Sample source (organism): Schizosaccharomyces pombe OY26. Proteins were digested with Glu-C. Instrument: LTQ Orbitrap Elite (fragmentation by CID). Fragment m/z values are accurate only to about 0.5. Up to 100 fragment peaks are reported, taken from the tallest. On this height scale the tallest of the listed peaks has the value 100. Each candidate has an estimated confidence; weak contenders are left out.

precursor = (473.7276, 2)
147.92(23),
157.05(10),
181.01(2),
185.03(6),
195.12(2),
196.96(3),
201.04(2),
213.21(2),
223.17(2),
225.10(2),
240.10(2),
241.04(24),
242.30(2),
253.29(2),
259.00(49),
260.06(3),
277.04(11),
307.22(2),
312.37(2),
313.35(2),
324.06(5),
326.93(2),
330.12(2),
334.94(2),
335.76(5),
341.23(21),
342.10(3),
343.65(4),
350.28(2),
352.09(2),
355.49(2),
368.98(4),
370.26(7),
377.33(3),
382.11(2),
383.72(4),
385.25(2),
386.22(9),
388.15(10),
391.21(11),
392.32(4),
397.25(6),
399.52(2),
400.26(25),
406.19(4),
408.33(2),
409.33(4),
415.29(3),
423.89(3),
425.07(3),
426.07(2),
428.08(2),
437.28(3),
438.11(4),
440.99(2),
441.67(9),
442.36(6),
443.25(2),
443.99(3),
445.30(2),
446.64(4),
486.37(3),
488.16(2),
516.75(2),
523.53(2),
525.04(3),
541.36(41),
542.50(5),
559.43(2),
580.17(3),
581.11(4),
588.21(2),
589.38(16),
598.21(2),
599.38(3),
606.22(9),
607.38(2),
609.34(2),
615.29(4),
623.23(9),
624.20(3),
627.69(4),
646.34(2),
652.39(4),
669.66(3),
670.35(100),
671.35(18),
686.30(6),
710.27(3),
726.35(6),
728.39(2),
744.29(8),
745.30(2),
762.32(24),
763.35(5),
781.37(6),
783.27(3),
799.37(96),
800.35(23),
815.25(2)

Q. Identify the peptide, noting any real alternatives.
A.
1) AIREAEEE: 0.99

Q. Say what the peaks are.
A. 147.92 (y1); 157.05 (a2); 185.03 (b2); 277.04 (y2); 341.23 (b3); 388.15 (y3-H2O); 400.26 (b7(2+)); 406.19 (y3); 541.36 (b5); 542.50 (b5 M+1); 606.22 (y5); 607.38 (y5 M+1); 652.39 (b6-H2O); 670.35 (b6); 671.35 (b6 M+1); 744.29 (y6-H2O); 762.32 (y6); 763.35 (y6 M+1); 781.37 (b7-H2O); 799.37 (b7); 800.35 (b7 M+1)

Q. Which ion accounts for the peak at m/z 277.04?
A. At m/z 277.04 the ion is y2, which denotes the last 2 residues (EE), charge 1+.

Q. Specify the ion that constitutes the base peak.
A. The ion b6 gives the peak at m/z 670.35; it corresponds to the first 6 residues (AIREAE), charge 1+.